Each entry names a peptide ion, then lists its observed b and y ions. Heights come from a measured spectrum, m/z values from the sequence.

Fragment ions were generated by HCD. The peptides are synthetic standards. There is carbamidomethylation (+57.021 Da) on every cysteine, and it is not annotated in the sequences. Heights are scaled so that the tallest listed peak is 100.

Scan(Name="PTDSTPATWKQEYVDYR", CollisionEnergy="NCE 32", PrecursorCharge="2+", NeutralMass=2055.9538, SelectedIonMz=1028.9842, mz=[175.119, 199.108, 314.135, 338.182, 401.167, 453.209, 502.214, 552.278, 670.304, 715.341, 753.349, 778.381, 828.904, 844.384, 872.420, 929.934, 972.442, 980.458, 1100.537, 1286.616, 1342.627, 1387.664, 1458.701, 1555.754, 1719.786], height=[8, 10, 28, 100, 11, 8, 13, 3, 1, 9, 1, 37, 5, 9, 10, 8, 20, 8, 22, 20, 4, 11, 5, 38, 3], ion=["y1", "b2", "b3", "y2", "b4", "y3", "b5", "y4", "b7", "y5", "b13++", "y12++", "y13++", "y6", "y14++", "y15++", "y7", "y16++", "y8", "y9", "b12", "y10", "y11", "y12", "b15"])

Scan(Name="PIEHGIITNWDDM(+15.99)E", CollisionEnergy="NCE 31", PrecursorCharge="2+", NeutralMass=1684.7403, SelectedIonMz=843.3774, mz=[148.060, 211.144, 295.096, 340.187, 410.123, 477.246, 488.267, 525.150, 534.267, 581.306, 638.820, 647.351, 696.333, 711.229, 760.435, 769.851, 825.272, 861.483, 926.320, 975.526, 1039.404, 1161.605, 1276.632, 1391.659], height=[8, 14, 83, 18, 36, 31, 6, 19, 53, 6, 5, 100, 23, 22, 88, 4, 8, 21, 7, 44, 3, 25, 25, 18], ion=["y1", "b2", "y2", "b3", "y3", "b4", "b9++", "y4", "b5", "b10++", "b11++", "b6", "b12++", "y5", "b7", "b13++", "y6", "b8", "y7", "b9", "y8", "b10", "b11", "b12"])

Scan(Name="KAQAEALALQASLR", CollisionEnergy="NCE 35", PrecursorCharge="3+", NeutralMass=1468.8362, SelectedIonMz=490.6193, mz=[175.119, 200.139, 264.642, 287.669, 288.203, 300.161, 328.198, 344.211, 356.703, 375.235, 392.222, 399.235, 446.272, 528.278, 574.331, 599.315, 671.378, 687.415, 712.399, 758.452, 783.436, 871.536, 896.520], height=[21, 2, 2, 3, 5, 2, 3, 2, 3, 29, 3, 6, 86, 11, 100, 54, 2, 36, 42, 23, 58, 1, 8], ion=["y1", "b2", "b5++", "y5++", "y2", "b6++", "b3", "y6++", "b7++", "y3", "b8++", "b4", "y4", "b5", "y5", "b6", "y13++", "y6", "b7", "y7", "b8", "y8", "b9"])

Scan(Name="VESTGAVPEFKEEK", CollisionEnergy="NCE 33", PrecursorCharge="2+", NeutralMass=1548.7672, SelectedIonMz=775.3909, mz=[147.113, 229.118, 276.155, 316.150, 405.198, 453.732, 474.219, 503.266, 533.293, 545.257, 567.295, 617.819, 644.325, 661.335, 680.361, 725.857, 809.404, 870.420, 906.457, 1005.525, 1076.562, 1133.584, 1234.631, 1274.626, 1321.663], height=[3, 31, 3, 7, 4, 4, 1, 3, 7, 10, 2, 3, 3, 8, 10, 4, 3, 1, 100, 17, 7, 18, 7, 1, 15], ion=["y1", "b2", "y2", "b3", "y3", "y7++", "b5", "y8++", "y4", "b6", "y10++", "y11++", "b7", "y12++", "y5", "y13++", "y6", "b9", "y7", "y8", "y9", "y10", "y11", "b12", "y12"])

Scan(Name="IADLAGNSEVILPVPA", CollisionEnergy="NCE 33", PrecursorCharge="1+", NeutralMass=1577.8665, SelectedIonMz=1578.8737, mz=[187.108, 300.155, 413.239, 484.277, 655.341, 742.373, 871.416, 970.484], height=[100, 88, 28, 60, 34, 30, 38, 47], ion=["y2", "b3", "b4", "b5", "b7", "b8", "b9", "b10"])

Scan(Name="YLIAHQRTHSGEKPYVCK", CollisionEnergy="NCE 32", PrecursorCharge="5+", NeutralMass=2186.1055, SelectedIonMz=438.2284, mz=[136.075, 147.113, 277.155, 307.143, 333.668, 406.212, 465.237, 530.600, 534.263, 569.275, 576.286, 599.965, 637.660, 666.328, 697.352, 731.367, 795.396, 863.926], height=[100, 18, 5, 20, 19, 10, 2, 8, 5, 11, 21, 34, 8, 18, 2, 4, 3, 2], ion=["Y immonium", "y1", "b2", "y2", "y5++", "y3", "b12+++", "y13+++", "y9++", "y4", "y14+++", "y15+++", "y16+++", "y5", "b12++", "y12++", "y13++", "y14++"])

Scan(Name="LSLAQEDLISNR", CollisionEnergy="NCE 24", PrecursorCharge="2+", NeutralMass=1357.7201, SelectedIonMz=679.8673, mz=[175.119, 201.123, 289.162, 314.207, 376.194, 385.245, 487.749, 489.278, 513.303, 523.267, 579.809, 602.362, 623.325, 642.346, 717.389, 757.373, 846.432, 870.457, 974.490, 983.541, 1045.527, 1070.573, 1158.611, 1245.643], height=[7, 29, 14, 30, 100, 39, 20, 40, 19, 18, 64, 22, 20, 10, 54, 12, 85, 14, 98, 12, 80, 1, 17, 9], ion=["y1", "b2", "y2", "b3", "y3", "b4", "y8++", "y4", "b5", "y9++", "y10++", "y5", "y11++", "b6", "y6", "b7", "y7", "b8", "y8", "b9", "y9", "b10", "y10", "y11"])